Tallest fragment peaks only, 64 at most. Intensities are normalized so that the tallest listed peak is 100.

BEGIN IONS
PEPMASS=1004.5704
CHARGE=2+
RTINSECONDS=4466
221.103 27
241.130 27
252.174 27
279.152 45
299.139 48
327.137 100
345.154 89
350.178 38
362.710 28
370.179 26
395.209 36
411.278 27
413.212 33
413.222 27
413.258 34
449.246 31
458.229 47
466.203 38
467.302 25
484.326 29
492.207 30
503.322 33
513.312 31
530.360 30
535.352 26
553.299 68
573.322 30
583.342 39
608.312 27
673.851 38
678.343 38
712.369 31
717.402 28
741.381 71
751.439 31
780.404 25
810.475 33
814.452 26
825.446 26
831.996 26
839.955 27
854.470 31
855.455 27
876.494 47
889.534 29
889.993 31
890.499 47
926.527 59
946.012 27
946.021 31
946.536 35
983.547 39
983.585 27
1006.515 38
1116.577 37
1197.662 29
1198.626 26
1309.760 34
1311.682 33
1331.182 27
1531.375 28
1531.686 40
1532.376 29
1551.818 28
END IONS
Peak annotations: b5 458.229, y10 2+ 513.312, b6-H2O 553.299, b17 2+ 839.955, b9 926.527, b19 2+ 946.021, b10 983.547, b12 1197.662, y13 1309.760, b13 1311.682
Assignment: DGATILKNIGVDNPAAKVLV
Estimated confidence: very likely
Mods: none; Chemical formula: C89H154N24O28; Mass error: -5.1 ppm; Explained intensity: 17%; Cleavages seen: 8 of 19; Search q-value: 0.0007; Order taken from the database: D1-I5, L6-K7, N8-I9, V11-D12, P14-K17, V18-L19

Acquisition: Recorded for this sample: organism: adeno-associated virus (recombinant vector); strain: AAV serotype 5; material: purified recombinant AAV vector preparation. Proteins were cut into peptides with Asp-N. Instrument of acquisition: timsTOF fleX MALDI-2.